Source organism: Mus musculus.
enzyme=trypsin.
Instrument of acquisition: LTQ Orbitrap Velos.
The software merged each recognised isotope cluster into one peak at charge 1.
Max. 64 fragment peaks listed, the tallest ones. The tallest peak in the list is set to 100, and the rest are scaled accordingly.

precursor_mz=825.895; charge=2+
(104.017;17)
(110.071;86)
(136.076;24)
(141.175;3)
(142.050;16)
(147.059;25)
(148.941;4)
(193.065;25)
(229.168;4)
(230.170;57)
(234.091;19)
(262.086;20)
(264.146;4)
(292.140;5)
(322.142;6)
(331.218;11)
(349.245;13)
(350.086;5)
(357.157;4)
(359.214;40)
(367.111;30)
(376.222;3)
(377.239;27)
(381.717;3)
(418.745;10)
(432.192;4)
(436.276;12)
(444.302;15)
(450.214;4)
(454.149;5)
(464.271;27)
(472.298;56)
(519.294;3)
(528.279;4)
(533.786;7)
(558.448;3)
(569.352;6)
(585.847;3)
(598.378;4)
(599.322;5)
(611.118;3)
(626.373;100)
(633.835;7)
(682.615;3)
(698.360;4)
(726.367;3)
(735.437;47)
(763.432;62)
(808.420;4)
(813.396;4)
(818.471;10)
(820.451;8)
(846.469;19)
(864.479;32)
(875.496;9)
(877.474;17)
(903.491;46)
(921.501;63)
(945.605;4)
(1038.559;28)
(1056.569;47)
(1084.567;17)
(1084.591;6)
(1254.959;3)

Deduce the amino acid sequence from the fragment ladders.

For the precursor at m/z 825.895 in charge state 2+, the neutral mass is 1649.775 Da.

b ladder (N-terminus first), start = proton (1.007):
b1 359.214: +358.207 = E with the terminal +229.16
b2 472.298: +113.084 = L/I
b3 569.352: +97.054 = P
b4 626.373: +57.021 = G
b5 763.432: +137.059 = H
b6 864.479: +101.047 = T
b7 921.501: +57.022 = G
b8 1084.567: +163.066 = Y
Remainder from the last b ion to MH+ minus water: 548.21 = a gap, left open

These singly charged ions give only part of the sequence: [+229.1629]-ELPGHTGY[548.21]. Leu and Ile weigh the same, so both are written L.

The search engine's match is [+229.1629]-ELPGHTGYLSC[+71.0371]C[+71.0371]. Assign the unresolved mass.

548.21 Da is LSC[+71.0371]C[+71.0371], whose residues add up to 548.209.
Total: 1649.774 Da calculated, 1649.775 Da from the precursor.

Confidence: almost certain
Interpreted peaks: 193.07 is y1, 367.11 is y2, 359.21 is b1, 472.30 is b2, 569.35 is b3, 626.37 is b4, 763.43 is b5, 864.48 is b6, 921.50 is b7, 1084.57 is b8, 846.47 is b6-18, 903.49 is b7-18, 533.79 is b8-18^2+, 633.84 is b10-18^2+, 331.22 is a1, 444.30 is a2, 598.38 is a4, 735.44 is a5, 1056.57 is a8, 234.09 is internal SC[+71.0371]-28, 262.09 is internal SC[+71.0371], 292.14 is internal PGH, 322.14 is internal TGY, 450.21 is internal PGHTG, 110.07 is Imm-H, 136.08 is Imm-Y, 230.17 is tag ion